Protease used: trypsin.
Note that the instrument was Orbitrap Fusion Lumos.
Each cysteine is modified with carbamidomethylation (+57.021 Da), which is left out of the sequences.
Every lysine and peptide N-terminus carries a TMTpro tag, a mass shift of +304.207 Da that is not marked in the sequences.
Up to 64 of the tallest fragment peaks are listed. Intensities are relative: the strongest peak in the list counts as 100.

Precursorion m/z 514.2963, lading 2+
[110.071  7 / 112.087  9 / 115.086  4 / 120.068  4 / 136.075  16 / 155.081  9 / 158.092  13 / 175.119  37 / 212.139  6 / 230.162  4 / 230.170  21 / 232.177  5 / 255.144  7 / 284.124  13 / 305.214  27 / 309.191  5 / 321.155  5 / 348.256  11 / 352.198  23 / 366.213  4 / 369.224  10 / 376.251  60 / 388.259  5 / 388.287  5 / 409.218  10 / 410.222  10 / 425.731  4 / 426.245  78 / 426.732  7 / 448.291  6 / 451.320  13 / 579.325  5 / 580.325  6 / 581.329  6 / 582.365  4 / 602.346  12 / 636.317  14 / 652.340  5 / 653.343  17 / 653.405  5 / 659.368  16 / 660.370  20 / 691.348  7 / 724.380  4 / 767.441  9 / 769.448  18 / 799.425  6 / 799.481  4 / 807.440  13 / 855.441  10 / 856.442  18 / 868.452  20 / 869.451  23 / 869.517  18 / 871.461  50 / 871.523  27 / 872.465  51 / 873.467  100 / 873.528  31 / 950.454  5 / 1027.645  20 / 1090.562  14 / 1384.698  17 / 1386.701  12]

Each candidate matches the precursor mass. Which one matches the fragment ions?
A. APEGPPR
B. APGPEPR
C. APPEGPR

A, peptide APEGPPR. b and y ions matched to peaks: 7 for A, 3 for B and 3 for C.

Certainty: fairly confident
Fragment matches: 112.09 = immonium R-NH3, 158.09 = y1-NH3, 175.12 = y1, 255.14 = y2-NH3, 284.12 = int(PEG), 305.21 = whole tag, 348.26 = a1, 352.20 = y3-NH3, 369.22 = y3, 376.25 = b1, 409.22 = y4-NH3, 426.25 = y4, 602.35 = b3, 652.34 = y6, 659.37 = b4